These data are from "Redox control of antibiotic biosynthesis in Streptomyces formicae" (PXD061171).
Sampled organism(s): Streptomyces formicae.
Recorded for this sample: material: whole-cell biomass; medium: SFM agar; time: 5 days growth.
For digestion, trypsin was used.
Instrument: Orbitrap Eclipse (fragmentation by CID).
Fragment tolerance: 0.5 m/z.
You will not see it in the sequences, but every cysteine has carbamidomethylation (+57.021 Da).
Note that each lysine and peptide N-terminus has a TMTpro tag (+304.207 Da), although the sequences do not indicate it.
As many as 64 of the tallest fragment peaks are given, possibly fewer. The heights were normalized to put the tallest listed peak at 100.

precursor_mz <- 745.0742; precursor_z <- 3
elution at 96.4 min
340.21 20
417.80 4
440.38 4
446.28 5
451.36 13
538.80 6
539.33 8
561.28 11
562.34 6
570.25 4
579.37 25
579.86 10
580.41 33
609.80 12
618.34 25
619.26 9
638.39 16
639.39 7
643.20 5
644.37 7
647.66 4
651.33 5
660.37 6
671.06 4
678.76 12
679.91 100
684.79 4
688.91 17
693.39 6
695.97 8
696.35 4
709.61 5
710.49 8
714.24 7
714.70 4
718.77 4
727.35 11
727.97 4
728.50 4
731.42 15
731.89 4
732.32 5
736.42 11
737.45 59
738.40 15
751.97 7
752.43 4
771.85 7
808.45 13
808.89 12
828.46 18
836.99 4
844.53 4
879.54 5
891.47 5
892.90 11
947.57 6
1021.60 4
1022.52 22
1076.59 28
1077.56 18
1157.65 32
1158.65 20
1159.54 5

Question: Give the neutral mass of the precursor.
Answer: 2232.201 Da, where the mass equals 3 times (m/z − 1.00728).

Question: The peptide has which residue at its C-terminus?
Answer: That is arginine (R).

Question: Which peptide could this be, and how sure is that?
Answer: DAFVPLEPSELIGDGTLR
Assignment confidence: 99%

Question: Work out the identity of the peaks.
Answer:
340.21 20 ?
417.80 4 ?
440.38 4 ?
446.28 5 y4+
451.36 13 ?
538.80 6 ?
539.33 8 ?
561.28 11 y5+
562.34 6 ?
570.25 4 ?
579.37 25 y11++
579.86 10 ?
580.41 33 ?
609.80 12 ?
618.34 25 y6+
619.26 9 y6+ iso1
638.39 16 b3+
639.39 7 b3+ iso1
643.20 5 ?
644.37 7 ?
647.66 4 ?
651.33 5 ?
660.37 6 ?
671.06 4 ?
678.76 12 ?
679.91 100 ?
684.79 4 ?
688.91 17 ?
693.39 6 ?
695.97 8 ?
696.35 4 ?
709.61 5 ?
710.49 8 ?
714.24 7 ?
714.70 4 ?
718.77 4 ?
727.35 11 ?
727.97 4 ?
728.50 4 ?
731.42 15 y7+
731.89 4 ?
732.32 5 ?
736.42 11 ?
737.45 59 b4+
738.40 15 b4+ iso1
751.97 7 b11++
752.43 4 ?
771.85 7 ?
808.45 13 b12++
808.89 12 ?
828.46 18 ?
836.99 4 b13++
844.53 4 y8+
879.54 5 ?
891.47 5 ?
892.90 11 ?
947.57 6 b6+
1021.60 4 ?
1022.52 22 ?
1076.59 28 b7+
1077.56 18 b7+ iso1
1157.65 32 y11+
1158.65 20 y11+ iso1
1159.54 5 ?

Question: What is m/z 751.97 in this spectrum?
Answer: Identity of m/z 751.97: b11++ - the first 11 residues (DAFVPLEPSEL), charge 2+.

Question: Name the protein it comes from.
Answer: PRC-barrel domain-containing protein (KY5_1108, A0A291Q3Q4), residues 51 to 68.

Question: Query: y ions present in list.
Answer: y4, y5, y6, y7, y8 and y11.